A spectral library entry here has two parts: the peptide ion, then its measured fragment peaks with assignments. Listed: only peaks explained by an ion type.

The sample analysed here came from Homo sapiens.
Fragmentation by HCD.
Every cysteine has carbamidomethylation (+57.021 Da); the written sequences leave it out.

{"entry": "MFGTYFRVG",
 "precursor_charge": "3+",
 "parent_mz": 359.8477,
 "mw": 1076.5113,
 "peaks": {"112.087": [13.6, "imm. R-NH3"], "120.081": [100.0, "imm. F"], "136.076": [34.8, "imm. Y"], "251.122": [36.0, "a2"], "312.667": [5.5, "y5-NH3++"], "321.179": [7.6, "y5++"], "371.704": [9.0, "y6++"], "391.208": [11.6, "y7-H2O++"], "400.214": [69.4, "y7++"], "461.262": [32.7, "y4-NH3"], "464.744": [7.1, "y8-H2O++"], "473.748": [50.4, "y8++"], "478.287": [5.4, "y4"], "624.325": [28.8, "y5-NH3"], "641.352": [5.2, "y5"], "725.372": [8.3, "y6-NH3"], "782.395": [18.1, "y7-NH3"]}}
Estimated probability: 85%
Other possibilities: RMFGTYFR - 5%

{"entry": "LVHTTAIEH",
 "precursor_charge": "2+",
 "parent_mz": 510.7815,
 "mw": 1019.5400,
 "peaks": {"110.072": [58.3, "imm. H"], "138.067": [2.1, "y1-H2O"], "156.078": [87.1, "y1"], "185.166": [28.7, "a2"], "221.105": [4.4, "int. HT-H2O"], "237.136": [3.8, "int. VH"], "239.115": [6.6, "int. HT"], "267.110": [17.9, "y2-H2O"], "285.121": [17.3, "y2"], "332.210": [5.3, "b3-H2O"], "350.221": [31.2, "b3"], "395.699": [62.1, "y7-H2O++"], "398.207": [3.1, "y3"], "404.704": [100.0, "y7++"], "411.203": [3.7, "int. HTTA"], "445.233": [6.7, "y8-H2O++"], "454.238": [5.4, "y8++"], "469.240": [3.5, "y4"], "570.291": [19.8, "y5"], "605.350": [4.7, "b6-H2O"], "623.356": [11.3, "b6"], "653.331": [20.5, "y6-H2O"], "671.340": [39.5, "y6"], "736.442": [4.0, "b7"], "790.385": [5.1, "y7-H2O"], "808.399": [21.8, "y7"], "865.491": [4.6, "b8"]}}
Estimated probability: 99%